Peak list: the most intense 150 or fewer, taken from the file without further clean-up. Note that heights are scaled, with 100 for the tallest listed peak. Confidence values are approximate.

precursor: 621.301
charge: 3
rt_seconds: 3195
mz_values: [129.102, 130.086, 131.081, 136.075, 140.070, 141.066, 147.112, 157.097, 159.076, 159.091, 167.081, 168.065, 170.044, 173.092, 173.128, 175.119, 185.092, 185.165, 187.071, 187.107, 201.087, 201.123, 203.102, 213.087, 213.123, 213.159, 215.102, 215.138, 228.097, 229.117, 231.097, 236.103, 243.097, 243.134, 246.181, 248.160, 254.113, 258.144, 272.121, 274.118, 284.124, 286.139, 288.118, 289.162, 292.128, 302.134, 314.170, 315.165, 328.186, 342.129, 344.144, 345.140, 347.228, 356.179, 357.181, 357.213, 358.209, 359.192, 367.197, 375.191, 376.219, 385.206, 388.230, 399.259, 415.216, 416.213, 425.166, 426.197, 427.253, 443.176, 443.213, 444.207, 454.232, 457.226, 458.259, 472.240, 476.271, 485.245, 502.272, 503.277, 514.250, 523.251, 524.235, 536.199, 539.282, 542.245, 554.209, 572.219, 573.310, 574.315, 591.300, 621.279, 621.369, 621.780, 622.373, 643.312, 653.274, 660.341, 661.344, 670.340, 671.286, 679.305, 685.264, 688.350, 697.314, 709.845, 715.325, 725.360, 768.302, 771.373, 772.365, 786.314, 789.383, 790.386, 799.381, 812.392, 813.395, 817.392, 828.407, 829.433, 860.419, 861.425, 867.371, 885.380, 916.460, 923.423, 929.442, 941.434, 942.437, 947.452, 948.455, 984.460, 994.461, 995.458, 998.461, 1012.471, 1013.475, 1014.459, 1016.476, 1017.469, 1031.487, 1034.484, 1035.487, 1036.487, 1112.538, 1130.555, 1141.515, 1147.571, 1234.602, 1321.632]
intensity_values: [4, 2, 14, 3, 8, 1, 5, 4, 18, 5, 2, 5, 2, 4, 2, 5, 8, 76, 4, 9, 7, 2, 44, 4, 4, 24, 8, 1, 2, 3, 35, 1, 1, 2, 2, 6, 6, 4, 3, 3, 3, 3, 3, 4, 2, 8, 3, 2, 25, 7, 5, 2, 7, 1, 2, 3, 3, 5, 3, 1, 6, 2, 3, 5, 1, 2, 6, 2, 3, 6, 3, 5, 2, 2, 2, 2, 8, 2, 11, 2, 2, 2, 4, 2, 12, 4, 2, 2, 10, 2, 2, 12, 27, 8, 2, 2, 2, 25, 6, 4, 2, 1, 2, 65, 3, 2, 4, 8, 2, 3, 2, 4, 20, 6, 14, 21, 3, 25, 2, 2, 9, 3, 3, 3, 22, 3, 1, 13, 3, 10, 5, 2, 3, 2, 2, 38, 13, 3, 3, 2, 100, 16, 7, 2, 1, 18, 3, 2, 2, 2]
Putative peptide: SAVGEPSSISSAESANVNR [0.99]
Modifications: none; Cleavages seen: 17 of 18; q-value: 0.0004; Order not fixed by the main ion series: S1-A2
What each peak is: 660.341 = y6+; 789.383 = y7+; 159.076 = b2+; 1034.484 = y10+; 131.081 = a2+; 502.272 = y4+; 947.452 = y9+; 573.310 = y5+; 860.419 = y8+; 1035.487 = y10+ M+1; 790.386 = y7+ M+1; 661.344 = y6+ M+1; 175.119 = y1+; 444.207 = b5+; 948.455 = y9+ M+1; 359.192 = int. ISSA; 258.144 = b3+; 289.162 = y2+; 715.325 = b8+; 284.124 = int. GEP; 697.314 = b8-H2O+; 388.230 = y3+; 1016.476 = y10-H2O+; 861.425 = y8+ M+1; 771.373 = y7-H2O+; 286.139 = int. VGE; 288.118 = int. SAE; 315.165 = b4+; 1234.602 = y12+; 574.315 = y5+ M+1; 1147.571 = y11+; 426.197 = b5-H2O+; 485.245 = y4-NH3+; 503.277 = y4+ M+1; 472.240 = int. PSSIS; 416.213 = a5+; 643.312 = y6-NH3+; 1321.632 = y13+; 1036.487 = y10+ M+2; 709.845 = y14++; 385.206 = int. PSSI; 984.460 = b11-H2O+; 523.251 = b6-H2O+; 828.407 = b9+; 141.066 = b2-H2O+; 929.442 = y9-H2O+
Likely also present: TEAESWYQTK (2+, m/z 621.78): 147.112 = y1+; 231.097 = b2+; 248.160 = y2+; 302.134 = b3+; 376.219 = y3+; 539.282 = y4+; 725.360 = y5+; 812.392 = y6+; 941.434 = y7+; 1012.471 = y8+; 1141.515 = y9+

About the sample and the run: The material is from Marchantia polymorpha. Peptides were produced with trypsin as the protease. These are HCD spectra acquired on Orbitrap Exploris 480.